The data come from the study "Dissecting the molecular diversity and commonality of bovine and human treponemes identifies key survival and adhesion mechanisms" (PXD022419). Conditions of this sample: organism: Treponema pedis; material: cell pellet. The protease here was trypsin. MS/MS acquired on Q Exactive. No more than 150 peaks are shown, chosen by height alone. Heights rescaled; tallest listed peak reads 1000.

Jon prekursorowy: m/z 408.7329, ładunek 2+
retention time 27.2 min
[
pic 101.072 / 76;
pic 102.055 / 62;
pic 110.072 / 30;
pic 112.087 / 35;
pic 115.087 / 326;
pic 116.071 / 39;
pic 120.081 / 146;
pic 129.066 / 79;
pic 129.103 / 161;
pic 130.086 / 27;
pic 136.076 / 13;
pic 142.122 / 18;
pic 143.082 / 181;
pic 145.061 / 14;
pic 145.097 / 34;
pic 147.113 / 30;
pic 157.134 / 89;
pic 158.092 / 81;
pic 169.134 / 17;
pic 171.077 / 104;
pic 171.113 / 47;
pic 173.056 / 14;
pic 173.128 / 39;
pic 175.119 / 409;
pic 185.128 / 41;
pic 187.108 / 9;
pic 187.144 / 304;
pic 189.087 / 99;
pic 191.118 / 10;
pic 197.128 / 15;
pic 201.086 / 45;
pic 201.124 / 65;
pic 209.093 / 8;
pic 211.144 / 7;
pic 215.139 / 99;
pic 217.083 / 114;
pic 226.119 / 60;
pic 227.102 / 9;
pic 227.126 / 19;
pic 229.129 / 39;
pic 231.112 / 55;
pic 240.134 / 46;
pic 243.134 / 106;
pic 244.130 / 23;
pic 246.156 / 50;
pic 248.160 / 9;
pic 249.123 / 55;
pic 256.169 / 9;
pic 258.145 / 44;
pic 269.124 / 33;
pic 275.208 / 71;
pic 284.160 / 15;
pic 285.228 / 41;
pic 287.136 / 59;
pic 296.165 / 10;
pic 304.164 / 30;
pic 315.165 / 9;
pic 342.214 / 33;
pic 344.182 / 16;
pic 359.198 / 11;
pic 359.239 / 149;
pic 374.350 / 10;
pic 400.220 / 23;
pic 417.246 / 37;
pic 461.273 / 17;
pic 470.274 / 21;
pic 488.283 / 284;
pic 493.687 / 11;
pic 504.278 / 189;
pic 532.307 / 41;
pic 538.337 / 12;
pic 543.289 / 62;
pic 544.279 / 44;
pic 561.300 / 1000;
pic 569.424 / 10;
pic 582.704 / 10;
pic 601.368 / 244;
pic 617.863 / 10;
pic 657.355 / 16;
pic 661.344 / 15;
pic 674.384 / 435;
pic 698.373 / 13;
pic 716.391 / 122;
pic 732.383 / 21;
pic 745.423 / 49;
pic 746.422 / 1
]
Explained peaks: y1 +R 175.12; y2 +E 304.16; y3 +L 417.25; y4 +S 504.28; y5 +G 561.30; y6 +L 674.38; y7 +A 745.42; b2 +AA 143.08; b3 +L 256.17; b5 +GS 400.22; y1-17 158.09; y2-17 287.14; y4-17^2 244.13; y5-18 543.29; y5-17 544.28; y6-17 657.36; a2 115.09; GS internal 145.06; AL-28 internal 157.13; LG internal 171.11; SL-28 internal 173.13; AL internal 185.13; SL internal 201.12; LE-28 internal 215.14; LGS-18 internal 240.13; LE internal 243.13; LGS internal 258.15; immonium E 102.06; immonium R-17 112.09; y7 M+1 746.42
Rank 1: AALGSLER
Confidence: confident
Next best: none in contention
Mods: none
Calculated monoisotopic mass: 815.4501 Da
Precursor mass error: +1.4 ppm
Intensity explained: 56%
Bonds covered: 7 of 7
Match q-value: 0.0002
Neutral mass: 815.451 Da